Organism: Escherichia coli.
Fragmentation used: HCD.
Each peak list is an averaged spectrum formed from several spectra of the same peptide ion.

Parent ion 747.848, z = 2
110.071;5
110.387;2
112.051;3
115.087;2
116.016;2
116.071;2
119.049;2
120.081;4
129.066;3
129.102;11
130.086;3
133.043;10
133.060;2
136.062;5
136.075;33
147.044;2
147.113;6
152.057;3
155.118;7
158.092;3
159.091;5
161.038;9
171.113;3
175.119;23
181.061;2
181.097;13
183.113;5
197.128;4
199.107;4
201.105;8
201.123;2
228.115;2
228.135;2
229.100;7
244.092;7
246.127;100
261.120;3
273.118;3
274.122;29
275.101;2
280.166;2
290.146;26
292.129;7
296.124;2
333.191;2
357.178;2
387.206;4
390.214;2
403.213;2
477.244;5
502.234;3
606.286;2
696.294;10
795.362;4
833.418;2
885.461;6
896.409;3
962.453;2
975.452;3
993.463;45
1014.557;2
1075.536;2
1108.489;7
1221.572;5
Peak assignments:
m/z 175.119: y1
m/z 290.146: y2
m/z 696.294: y6
m/z 795.362: y7
m/z 896.409: y8
m/z 993.463: y9
m/z 1108.489: y10
m/z 1221.572: y11
m/z 274.122: b2
m/z 387.206: b3
m/z 502.234: b4
m/z 158.092: y1-NH3
m/z 273.118: y2-NH3
m/z 975.452: y9-H2O
m/z 133.043: a1
m/z 246.127: a2
m/z 129.066: GA internal
m/z 171.113: PT-CO internal
m/z 181.097: PT-H2O internal
m/z 183.113: TV-H2O internal
m/z 199.107: PT internal
m/z 201.123: TV internal
m/z 228.135: VGA internal
m/z 292.129: GAY internal
m/z 136.075: immonium Y
Top hit: C[+57.0215]IIDPTVGAYDDR, very high
Mods: carbamidomethylation on C1; From protein: Hydroxylamine reductase (hcp, P75825); Position in protein: 317-329